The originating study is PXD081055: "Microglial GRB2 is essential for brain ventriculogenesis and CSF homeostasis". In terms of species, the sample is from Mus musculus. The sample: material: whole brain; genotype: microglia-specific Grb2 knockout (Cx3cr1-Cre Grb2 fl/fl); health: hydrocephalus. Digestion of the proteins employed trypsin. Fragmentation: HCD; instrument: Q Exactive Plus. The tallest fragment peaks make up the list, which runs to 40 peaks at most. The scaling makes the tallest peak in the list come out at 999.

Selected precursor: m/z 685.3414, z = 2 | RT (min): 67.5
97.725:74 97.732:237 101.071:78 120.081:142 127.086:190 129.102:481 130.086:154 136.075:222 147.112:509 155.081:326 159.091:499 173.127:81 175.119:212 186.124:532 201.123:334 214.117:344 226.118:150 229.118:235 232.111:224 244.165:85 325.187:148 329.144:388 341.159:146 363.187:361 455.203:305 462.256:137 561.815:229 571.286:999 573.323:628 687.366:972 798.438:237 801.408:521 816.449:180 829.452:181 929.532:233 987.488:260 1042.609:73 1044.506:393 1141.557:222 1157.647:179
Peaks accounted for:
101.07,immonium Q
127.09,int PG-CO
129.10,y(1)-H2O
130.09,y(1)-NH3
147.11,y(1)
155.08,int PG
159.09,immonium W
201.12,a(2)
226.12,int PQ
229.12,b(2)
325.19,int PQV
341.16,int PGW
363.19,y(3)
455.20,int PGWN
462.26,y(4)
571.29,y(10) 2+
687.37,y(6)
801.41,y(7)
987.49,y(8)
1044.51,y(9)
1141.56,y(10)
Ranking:
#1 LDPGWNPQVSEK 0.99
Modified residues: none
Theoretical neutral mass: 1368.6674 Da
Bond coverage: 8 of 11
Protein: Acyl-CoA-binding domain-containing protein 6 (Acbd6, Q9D061)
Taxon: Mus musculus
Probably mixed in: NVDILKDPETVK, charge 2, m/z 685.88; its peaks: b(2) 214.12, b(3) 329.14, y(5) 573.32, b(7) 798.44, y(7) 816.45, y(8) 929.53, y(9) 1042.61